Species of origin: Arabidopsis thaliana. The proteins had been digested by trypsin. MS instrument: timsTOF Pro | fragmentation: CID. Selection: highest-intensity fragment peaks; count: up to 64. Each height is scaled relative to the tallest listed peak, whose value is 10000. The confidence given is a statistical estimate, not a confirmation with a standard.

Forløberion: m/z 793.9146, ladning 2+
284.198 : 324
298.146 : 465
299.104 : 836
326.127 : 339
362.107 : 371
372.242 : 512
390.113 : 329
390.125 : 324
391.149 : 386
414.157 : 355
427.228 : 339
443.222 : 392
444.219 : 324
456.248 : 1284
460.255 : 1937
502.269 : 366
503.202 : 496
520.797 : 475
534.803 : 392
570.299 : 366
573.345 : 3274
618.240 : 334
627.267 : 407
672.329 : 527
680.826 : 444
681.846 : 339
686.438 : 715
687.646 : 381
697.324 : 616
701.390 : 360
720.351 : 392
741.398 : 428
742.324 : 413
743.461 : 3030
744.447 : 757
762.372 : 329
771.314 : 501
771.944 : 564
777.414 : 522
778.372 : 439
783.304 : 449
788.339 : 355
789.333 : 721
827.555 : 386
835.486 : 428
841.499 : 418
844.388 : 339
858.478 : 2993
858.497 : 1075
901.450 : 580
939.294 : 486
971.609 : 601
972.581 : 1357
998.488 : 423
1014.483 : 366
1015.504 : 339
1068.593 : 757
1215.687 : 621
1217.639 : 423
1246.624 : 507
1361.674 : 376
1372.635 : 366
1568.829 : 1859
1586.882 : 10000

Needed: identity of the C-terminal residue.
Lysine (K)

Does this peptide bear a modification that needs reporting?
Yes. What should be reported: carbamidomethylation on C5.

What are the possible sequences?
- IINDC[Carbamidomethyl]LDGLIQNAK - 99%

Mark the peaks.
284.198  int. GLI
390.113  int. NDC[Carbamidomethyl]
443.222  y4-NH3
456.248  b4
460.255  y4
573.345  y5
672.329  y12-NH3++
680.826  y12++
844.388  b7
858.478  y8
1014.483  b9
1246.624  y11

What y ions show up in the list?
y4, y5, y8, y11 and y12.

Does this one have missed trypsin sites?
No.